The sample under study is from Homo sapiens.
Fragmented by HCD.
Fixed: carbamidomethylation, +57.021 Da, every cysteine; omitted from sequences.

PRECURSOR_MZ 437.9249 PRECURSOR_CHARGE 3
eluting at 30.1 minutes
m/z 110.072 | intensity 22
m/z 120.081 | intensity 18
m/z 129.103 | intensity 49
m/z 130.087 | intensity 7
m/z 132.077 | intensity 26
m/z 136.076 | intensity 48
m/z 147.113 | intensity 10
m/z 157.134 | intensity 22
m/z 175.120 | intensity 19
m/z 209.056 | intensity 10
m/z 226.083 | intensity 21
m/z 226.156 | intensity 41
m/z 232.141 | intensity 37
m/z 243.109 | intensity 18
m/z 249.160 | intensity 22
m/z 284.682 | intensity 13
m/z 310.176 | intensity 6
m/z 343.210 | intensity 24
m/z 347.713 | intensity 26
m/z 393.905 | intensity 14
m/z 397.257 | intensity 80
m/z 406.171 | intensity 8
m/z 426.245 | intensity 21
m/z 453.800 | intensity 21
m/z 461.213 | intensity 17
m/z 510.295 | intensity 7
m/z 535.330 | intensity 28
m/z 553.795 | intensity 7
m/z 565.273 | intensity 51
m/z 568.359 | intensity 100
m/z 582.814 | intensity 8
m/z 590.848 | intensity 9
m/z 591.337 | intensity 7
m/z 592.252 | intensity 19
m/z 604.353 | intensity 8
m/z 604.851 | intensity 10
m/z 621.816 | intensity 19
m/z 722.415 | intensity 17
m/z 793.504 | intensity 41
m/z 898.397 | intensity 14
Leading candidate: NQYIPKPKPAR
Probability correct: 99%
Error: +5.3 ppm
Intensity explained: 50%
Bonds covered: 6 of 10
From protein: UDP-glucuronic acid decarboxylase 1 (UXS1, Q8NBZ7)
Organism: Homo sapiens
Neutral mass: 1310.753 Da
Explained peaks:
imm Y	136.076
y1	175.120
b2-NH3	226.083
internal PK	226.156
b2	243.109
y5^2+	284.682
y3	343.210
y7^2+	397.257
b3	406.171
y8^2+	453.800
y9^2+	535.330
y5	568.359
y10-NH3^2+	590.848
y7	793.504